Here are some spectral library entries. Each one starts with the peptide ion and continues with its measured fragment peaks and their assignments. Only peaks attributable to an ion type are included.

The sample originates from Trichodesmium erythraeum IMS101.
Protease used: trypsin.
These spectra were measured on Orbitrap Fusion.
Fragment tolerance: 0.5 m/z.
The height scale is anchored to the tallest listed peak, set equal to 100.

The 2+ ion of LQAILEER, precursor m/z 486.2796
> moz=157.06 | int=5 | id=y1-H2O+
> moz=158.05 | int=5 | id=y1-NH3+
> moz=175.08 | int=16 | id=y1+
> moz=225.09 | int=11 | id=b2-NH3+
> moz=242.11 | int=22 | id=b2+
> moz=304.09 | int=18 | id=y2+
> moz=313.10 | int=9 | id=b3+
> moz=398.16 | int=6 | id=a4+
> moz=420.68 | int=7 | id=y7-H2O++
> moz=433.12 | int=10 | id=y3+
> moz=511.24 | int=5 | id=a5+
> moz=546.20 | int=21 | id=y4+
> moz=547.19 | int=6 | id=y4+ isotope
> moz=659.30 | int=21 | id=y5+
> moz=660.30 | int=9 | id=y5+ isotope
> moz=713.31 | int=5 | id=y6-NH3+
> moz=730.32 | int=100 | id=y6+
> moz=841.34 | int=18 | id=y7-NH3+
> moz=842.35 | int=9 | id=y7-NH3+ isotope
> moz=858.39 | int=10 | id=y7+
Confidence: 99%

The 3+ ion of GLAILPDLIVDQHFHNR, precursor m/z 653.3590
> moz=143.10 | int=51 | id=a2+
> moz=157.07 | int=40 | id=y1-H2O+
> moz=171.02 | int=56 | id=b2+
> moz=242.05 | int=87 | id=b3+
> moz=289.08 | int=22 | id=y2+
> moz=355.12 | int=41 | id=b4+
> moz=426.10 | int=52 | id=y3+
> moz=527.19 | int=15 | id=y8++
> moz=573.24 | int=44 | id=y4+
> moz=574.21 | int=20 | id=y4+ isotope
> moz=583.17 | int=15 | id=y9++
> moz=640.26 | int=26 | id=y10++
> moz=710.21 | int=42 | id=y5+
> moz=711.24 | int=17 | id=y5+ isotope
> moz=737.31 | int=18 | id=y12-NH3++ or y12-H2O++
> moz=746.29 | int=100 | id=y12++
> moz=802.82 | int=23 | id=y13++
> moz=838.29 | int=67 | id=y6+
> moz=839.33 | int=40 | id=y6+ isotope
> moz=953.33 | int=60 | id=y7+
> moz=954.30 | int=46 | id=y7+ isotope
> moz=1052.42 | int=84 | id=y8+
> moz=1165.49 | int=29 | id=y9+
Confidence: 99%